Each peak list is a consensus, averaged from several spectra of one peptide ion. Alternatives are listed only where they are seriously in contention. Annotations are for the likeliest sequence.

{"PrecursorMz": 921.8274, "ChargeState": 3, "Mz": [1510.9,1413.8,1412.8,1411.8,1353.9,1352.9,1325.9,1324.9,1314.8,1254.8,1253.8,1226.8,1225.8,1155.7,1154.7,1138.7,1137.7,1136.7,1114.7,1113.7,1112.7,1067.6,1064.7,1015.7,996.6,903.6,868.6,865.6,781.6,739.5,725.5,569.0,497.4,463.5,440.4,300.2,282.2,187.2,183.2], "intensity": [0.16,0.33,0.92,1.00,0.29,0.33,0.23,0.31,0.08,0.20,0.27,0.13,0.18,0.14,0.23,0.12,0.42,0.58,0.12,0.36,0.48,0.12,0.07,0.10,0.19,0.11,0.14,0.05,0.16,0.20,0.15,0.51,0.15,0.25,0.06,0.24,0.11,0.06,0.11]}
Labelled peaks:
- b10^2, 463.5
- b5, 497.4
- b16^2, 725.5
- y7, 739.5
- b8, 781.6
- b9, 868.6
- b11, 996.6
- y9, 1015.7
- b12, 1067.6
- y10, 1112.7
- y10 iso1, 1113.7
- b13-H2O, 1136.7
- b13-H2O iso1, 1137.7
- b13, 1154.7
- b13 iso1, 1155.7
- a14, 1225.8
- b14, 1253.8
- b14 iso1, 1254.8
- y12, 1314.8
- b15, 1352.9
- b15 iso1, 1353.9
- y13, 1411.8
- y13 iso1, 1412.8
- y14, 1510.9
Proposed peptides: {"RGAIVNIGSGAASVVPSDPLYSVYAATK": "strong"}
Mods: none; Formula: C123H199N33O39; Calculated monoisotopic mass: 2762.4603 Da; Intensity explained: 73%; Backbone bonds with an ion: 13 of 27; Order not shown by the fragments: R1-V5, N6-G8, S17-D18, L20-Y21, S22-K28

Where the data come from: Sample from Zea mays. Which fragmentation method? HCD. Fragments were measured at unit resolution, so match them within 0.5 m/z.